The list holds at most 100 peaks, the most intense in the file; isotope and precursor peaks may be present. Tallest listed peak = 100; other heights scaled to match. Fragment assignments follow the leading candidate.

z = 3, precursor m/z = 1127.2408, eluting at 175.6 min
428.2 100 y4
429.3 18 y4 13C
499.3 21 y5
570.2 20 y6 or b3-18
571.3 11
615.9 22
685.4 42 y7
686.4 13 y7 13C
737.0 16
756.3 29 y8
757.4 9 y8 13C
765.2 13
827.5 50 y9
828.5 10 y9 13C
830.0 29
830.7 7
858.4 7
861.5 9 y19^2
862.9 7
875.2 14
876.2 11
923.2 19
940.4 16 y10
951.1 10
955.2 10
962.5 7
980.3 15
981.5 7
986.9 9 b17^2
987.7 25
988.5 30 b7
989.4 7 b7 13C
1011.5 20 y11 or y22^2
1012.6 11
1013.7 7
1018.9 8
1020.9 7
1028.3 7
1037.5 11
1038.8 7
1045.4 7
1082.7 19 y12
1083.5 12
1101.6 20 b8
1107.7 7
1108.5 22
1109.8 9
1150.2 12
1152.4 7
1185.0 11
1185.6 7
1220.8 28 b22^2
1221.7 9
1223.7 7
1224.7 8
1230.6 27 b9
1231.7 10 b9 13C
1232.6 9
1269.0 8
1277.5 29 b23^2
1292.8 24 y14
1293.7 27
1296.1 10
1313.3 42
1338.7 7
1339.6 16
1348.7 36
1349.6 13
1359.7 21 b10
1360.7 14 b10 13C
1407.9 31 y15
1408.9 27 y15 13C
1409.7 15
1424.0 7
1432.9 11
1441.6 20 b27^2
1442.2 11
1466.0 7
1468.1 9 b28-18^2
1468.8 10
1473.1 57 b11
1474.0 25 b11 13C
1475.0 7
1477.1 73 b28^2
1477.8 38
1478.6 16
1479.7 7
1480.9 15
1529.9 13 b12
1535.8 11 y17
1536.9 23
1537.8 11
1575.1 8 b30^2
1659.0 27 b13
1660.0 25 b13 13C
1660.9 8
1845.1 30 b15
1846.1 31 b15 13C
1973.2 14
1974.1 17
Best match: (+229.16)-QTEASELLEELGEGEGADPLAALAADAAPVGR
Certainty: 0.99
Mods: a TMT 6/10/11-plex tag on the N-terminus
Chemical formula: C141[13C]4H236N37[15N]O54
Error: +0.4 ppm
Matched intensity: 56%
Cleavages seen: 18 of 31
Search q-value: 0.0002
Protein: Small-subunit processome (PAPYR_8964, A0ABQ8UCZ9)
Species: Paratrimastix pyriformis

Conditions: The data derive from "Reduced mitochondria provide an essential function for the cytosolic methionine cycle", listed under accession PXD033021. Organism(s): Paratrimastix pyriformis. Recorded for this sample: material: cells; tmt channels: differential centrifugation subcellular fractions (LOPIT). Peptides were produced with trypsin as the protease. Fragmentation was carried out by CID, with Orbitrap Fusion as the instrument. Fragment tolerance: 0.5 m/z.